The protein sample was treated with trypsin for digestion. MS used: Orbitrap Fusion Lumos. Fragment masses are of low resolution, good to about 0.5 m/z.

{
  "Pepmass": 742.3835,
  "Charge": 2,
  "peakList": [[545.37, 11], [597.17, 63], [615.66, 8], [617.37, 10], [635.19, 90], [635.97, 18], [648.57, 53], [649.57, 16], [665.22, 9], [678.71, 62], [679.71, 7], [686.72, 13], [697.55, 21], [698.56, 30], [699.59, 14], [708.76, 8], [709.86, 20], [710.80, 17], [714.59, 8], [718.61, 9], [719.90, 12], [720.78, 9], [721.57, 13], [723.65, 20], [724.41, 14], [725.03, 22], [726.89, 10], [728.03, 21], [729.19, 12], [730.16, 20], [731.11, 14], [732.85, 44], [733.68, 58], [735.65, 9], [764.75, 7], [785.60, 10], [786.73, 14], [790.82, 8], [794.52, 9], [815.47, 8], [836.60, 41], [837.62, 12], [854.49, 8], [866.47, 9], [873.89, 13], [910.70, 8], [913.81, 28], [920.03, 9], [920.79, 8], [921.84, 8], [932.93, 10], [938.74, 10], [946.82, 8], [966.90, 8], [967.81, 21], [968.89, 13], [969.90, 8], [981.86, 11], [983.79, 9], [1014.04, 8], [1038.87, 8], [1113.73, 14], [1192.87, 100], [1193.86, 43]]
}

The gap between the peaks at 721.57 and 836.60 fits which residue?
The gap equals 115.03 and corresponds to aspartate (D), which has a residue mass of 115.03.

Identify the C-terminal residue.
Lysine (K).

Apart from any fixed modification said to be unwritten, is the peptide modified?
Nope.

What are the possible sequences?
KYPGGAFDPLGFSK, confident, 98%

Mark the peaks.
m/z 648.57: y6
m/z 910.70: y8
m/z 1038.87: y10
m/z 1192.87: y12
m/z 597.17: y12(2+)
m/z 678.71: y13(2+)
m/z 721.57: b7
m/z 836.60: b8
m/z 733.68: p-H2O(2+)
m/z 649.57: y6 iso1
m/z 837.62: b8 iso1
m/z 1193.86: y12 iso1

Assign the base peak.
Assignment for m/z 1192.87: y12, i.e. the last 12 residues (PGGAFDPLGFSK), charge 1+.

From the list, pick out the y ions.
y6, y8, y10, y12 and y13.

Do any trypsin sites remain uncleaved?
1, located after K1.